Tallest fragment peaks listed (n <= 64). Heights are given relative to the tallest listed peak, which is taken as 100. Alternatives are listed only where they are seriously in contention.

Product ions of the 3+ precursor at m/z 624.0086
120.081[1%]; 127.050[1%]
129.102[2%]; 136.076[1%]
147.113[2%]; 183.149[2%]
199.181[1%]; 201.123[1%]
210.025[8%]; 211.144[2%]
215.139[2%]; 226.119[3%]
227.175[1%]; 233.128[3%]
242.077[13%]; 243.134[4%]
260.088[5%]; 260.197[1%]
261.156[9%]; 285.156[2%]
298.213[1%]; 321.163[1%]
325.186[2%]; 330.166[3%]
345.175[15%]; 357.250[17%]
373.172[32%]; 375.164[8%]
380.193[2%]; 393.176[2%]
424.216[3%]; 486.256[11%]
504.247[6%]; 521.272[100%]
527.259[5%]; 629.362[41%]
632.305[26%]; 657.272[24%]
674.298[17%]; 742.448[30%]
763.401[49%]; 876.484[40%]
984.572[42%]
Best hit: NGLNQM(+15.99)IVIELGTNPLK
Chance of being right: 0.99
Explained intensity: 34%
Bonds covered: 9 of 16
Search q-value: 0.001
Organism: Homo sapiens
Precursor neutral mass: 1869.004 Da
Stretches of unproven order: N1-L3, N4-Q5, I7-V8, I9-E10, G12-N14
Fragment annotation: 147.113 y1, 260.197 y2, 357.250 y3, 629.362 y6, 742.448 y7, 984.572 y9, 285.156 b3, 527.259 b5, 674.298 b6, 129.102 y1-H2O, 657.272 b6-NH3, 325.186 internal-NPL

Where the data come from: Sample organism: Homo sapiens. Sample details: clinical group: ovarian cancer metastasis; extract: ECM enrichment, urea solubilization, trypsin digest. Digestion protease: trypsin. MS/MS acquired on Q Exactive.